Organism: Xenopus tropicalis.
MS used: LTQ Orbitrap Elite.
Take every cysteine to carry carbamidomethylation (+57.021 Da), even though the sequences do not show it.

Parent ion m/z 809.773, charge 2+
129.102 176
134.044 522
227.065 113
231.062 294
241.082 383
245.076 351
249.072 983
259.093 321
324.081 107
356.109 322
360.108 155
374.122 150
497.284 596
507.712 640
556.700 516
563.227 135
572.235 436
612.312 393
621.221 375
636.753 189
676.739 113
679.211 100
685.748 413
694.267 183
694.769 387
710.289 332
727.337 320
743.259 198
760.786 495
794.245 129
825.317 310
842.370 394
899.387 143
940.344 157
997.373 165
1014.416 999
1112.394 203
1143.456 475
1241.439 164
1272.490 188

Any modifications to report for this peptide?
Yep: phosphorylation on T4.

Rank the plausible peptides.
KRET[Phospho]DDDGDEEDD (confidence 99%)

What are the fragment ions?
| m/z | ion |
|---|---|
| 1014.416 | b9-H3PO4 |
| 249.072 | y2 |
| 507.712 | b9-H3PO4 2+ |
| 497.284 | b4-H3PO4 |
| 134.044 | y1 |
| 556.700 | b9 2+ |
| 760.786 | precursor-H3PO4 2+ |
| 1143.456 | b10-H3PO4 |
| 572.235 | b10-H3PO4 2+ |
| 685.748 | b11 2+ |
| 842.370 | b7-H3PO4 |
| 612.312 | b5-H3PO4 |
| 241.082 | internal EE-H2O |
| 621.221 | b10 2+ |
| 245.076 | internal DE |
| 710.289 | b5 |
| 356.109 | internal DEE-H2O |
| 259.093 | internal EE |
| 727.337 | b6-H3PO4 |
| 825.317 | b6 |
| 231.062 | y2-H2O |
| 1112.394 | b9 |
| 743.259 | b12 2+ |
| 636.753 | b11-H3PO4 2+ |
| 1272.490 | b11-H3PO4 |
| 694.267 | b12-H3PO4 2+ |
| 997.373 | b8 |
| 1241.439 | b10 |
| 940.344 | b7 |
| 360.108 | y3-H2O |
| 374.122 | internal DEE |
| 899.387 | b8-H3PO4 |
| 794.245 | y7 |
| 227.065 | internal DE-H2O |
| 676.739 | b11-H2O 2+ |
| 679.211 | y6 |

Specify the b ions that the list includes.
b5, b6, b7, b8, b9, b10, b11 and b12.

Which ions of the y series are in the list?
y1, y2, y6 and y7.